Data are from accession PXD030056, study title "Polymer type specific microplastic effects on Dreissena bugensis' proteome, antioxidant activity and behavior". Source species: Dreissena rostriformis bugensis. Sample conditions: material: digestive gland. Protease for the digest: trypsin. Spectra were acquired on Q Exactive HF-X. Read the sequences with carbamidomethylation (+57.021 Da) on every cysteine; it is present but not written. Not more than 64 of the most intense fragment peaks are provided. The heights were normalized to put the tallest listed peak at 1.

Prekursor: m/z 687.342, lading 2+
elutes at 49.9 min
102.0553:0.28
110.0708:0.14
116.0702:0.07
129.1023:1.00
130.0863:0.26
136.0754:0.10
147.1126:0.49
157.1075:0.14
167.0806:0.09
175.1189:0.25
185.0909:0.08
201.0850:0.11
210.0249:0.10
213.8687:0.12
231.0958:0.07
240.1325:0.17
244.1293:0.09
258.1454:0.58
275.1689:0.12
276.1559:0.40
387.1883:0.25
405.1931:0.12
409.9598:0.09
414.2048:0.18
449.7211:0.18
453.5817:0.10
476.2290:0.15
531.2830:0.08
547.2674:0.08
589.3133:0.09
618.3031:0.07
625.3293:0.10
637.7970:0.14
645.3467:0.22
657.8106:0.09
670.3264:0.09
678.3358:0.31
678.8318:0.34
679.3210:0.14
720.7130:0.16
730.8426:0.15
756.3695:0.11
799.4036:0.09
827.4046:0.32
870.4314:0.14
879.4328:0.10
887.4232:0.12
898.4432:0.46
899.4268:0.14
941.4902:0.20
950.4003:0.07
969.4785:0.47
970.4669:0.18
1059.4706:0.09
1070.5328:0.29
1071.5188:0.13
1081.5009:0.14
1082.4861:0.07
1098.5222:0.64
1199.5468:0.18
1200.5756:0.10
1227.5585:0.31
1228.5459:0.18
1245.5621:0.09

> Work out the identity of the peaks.
147.1126  y1+
276.1559  y2+
405.1931  y3+
476.2290  y4+
547.2674  y5+
618.3031  y6+
625.3293  b5+
756.3695  b6+
827.4046  b7+
414.2048  b7++
898.4432  b8+
449.7211  b8++
969.4785  b9+
1098.5222  b10+
1227.5585  b11+
129.1023  y1-H2O+
130.0863  y1-NH3+
258.1454  y2-H2O+
387.1883  y3-H2O+
1199.5468  y11-H2O+
1081.5009  b10-NH3+
1070.5328  a10+
678.3358  p-H2O++
678.8318  p-NH3++
201.0850  int AE
102.0553  imm(E)

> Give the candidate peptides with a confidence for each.
RPLEEMAAAEEK
Chance of being right: 99%

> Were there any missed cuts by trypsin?
No, none.

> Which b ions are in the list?
b5, b6, b7, b8, b9, b10 and b11.

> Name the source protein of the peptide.
COPA/B TPR domain-containing protein (DPMN_190699, A0A9D3Y0G6, Dreissena polymorpha), residues 254 to 265.

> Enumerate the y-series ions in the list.
y1, y2, y3, y4, y5 and y6.